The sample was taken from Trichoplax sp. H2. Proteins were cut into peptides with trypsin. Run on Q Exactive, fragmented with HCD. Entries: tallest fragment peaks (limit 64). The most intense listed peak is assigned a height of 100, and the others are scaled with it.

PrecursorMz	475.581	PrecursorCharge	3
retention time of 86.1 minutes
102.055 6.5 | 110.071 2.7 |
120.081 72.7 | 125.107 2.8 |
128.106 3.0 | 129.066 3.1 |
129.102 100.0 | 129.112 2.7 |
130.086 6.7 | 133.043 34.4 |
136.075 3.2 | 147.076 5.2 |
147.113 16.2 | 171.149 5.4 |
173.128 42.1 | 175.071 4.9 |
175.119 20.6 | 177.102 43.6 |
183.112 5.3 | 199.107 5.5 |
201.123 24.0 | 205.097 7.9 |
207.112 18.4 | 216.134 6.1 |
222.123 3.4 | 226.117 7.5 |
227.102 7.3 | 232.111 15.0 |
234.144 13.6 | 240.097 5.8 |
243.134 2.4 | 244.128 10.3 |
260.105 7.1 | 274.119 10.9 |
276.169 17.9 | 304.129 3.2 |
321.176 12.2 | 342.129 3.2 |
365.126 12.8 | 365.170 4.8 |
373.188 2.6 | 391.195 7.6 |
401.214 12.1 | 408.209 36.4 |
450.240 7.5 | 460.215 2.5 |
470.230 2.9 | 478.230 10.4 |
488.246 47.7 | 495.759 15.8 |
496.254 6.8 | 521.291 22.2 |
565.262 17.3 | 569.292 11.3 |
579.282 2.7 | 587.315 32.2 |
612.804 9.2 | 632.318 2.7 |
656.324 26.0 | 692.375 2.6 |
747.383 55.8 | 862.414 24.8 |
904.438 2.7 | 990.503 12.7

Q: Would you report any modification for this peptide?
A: None to report.

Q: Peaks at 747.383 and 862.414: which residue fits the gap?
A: The peaks are 115.031 apart, matching aspartate (D) with residue mass 115.027.

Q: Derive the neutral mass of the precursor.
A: 1423.721 Da, obtained as 3 × (m/z − 1.00728).

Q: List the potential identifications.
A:
- ISSFKDPEISSSK (0.99)

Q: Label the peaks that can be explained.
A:
129.102 y1-H2O
120.081 imm(F)
747.383 y7
173.128 a2
408.209 y4
656.324 y12 2+
862.414 y8
201.123 b2
521.291 y5
276.169 int. FK
147.113 y1
495.759 y9 2+
234.144 y2
990.503 y9
321.176 y3
569.292 y10 2+
478.230 int. SFKD
244.128 int. KD
612.804 y11 2+
391.195 int. FKD
227.102 int. PE
130.086 y1-NH3
102.055 imm(E)
216.134 y2-H2O
199.107 int. PE-CO
183.112 b2-H2O
147.076 int. SS-CO
175.071 int. SS
342.129 int. DPE
632.318 y6-H2O
904.438 b8
243.134 int. EI
Probable co-eluting peptide: GFC[Carbamidomethyl]VSPER (2+), giving y1 175.119, b2 205.097, b3 365.126, y3 401.214, y4 488.246, y5 587.315